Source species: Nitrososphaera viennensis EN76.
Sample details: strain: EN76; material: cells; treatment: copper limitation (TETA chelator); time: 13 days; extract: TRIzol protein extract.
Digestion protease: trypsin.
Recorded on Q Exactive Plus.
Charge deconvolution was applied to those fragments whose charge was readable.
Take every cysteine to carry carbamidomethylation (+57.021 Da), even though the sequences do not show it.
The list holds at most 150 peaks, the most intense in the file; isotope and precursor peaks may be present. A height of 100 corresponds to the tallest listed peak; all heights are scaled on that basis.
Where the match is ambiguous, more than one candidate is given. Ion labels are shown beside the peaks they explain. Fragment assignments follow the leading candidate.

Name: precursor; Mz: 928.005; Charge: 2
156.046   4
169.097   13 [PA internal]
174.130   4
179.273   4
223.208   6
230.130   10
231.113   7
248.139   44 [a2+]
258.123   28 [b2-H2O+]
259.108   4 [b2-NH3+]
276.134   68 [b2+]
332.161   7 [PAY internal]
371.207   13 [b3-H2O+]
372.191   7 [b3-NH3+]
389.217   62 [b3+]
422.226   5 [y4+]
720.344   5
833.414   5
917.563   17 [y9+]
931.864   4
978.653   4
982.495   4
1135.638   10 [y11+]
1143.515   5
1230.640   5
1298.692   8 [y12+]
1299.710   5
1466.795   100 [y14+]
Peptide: QFLPAYSMGILLVSTSK
ID confidence: probable
PTMs: none
Formula: C86H139N19O24S
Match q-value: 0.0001
Protein: Small ribosomal subunit protein uS8 (rps8p, A0A060HD85)
Location: 92-108
Organism: Nitrososphaera viennensis
Residues whose order the peaks leave open: Q1-F2, P4-A5, S7-M8, G9-V13, S14-K17